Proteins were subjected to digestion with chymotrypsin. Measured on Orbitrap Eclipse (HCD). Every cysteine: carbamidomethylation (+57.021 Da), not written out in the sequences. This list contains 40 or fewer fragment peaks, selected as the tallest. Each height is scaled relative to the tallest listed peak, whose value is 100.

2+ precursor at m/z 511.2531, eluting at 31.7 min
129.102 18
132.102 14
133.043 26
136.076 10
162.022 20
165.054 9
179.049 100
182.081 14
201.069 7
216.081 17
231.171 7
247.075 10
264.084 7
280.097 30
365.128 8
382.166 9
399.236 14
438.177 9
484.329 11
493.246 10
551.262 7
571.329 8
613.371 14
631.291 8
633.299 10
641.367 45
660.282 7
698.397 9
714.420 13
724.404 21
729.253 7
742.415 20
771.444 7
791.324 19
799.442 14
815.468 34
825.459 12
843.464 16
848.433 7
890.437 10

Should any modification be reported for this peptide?
None.

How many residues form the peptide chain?
Length: 8 residues.

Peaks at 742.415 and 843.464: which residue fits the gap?
The spacing of 101.049 matches threonine (T), whose residue mass is 101.048.

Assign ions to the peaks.
m/z 133.043: imm C(cam)
m/z 179.049: y_1
m/z 280.097: y_2
m/z 399.236: b_3
m/z 613.371: a_5
m/z 641.367: b_5
m/z 714.420: a_6
m/z 724.404: b_6-H2O
m/z 742.415: b_6
m/z 815.468: a_7
m/z 825.459: b_7-H2O
m/z 843.464: b_7

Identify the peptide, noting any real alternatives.
RELLETTC, probability 99%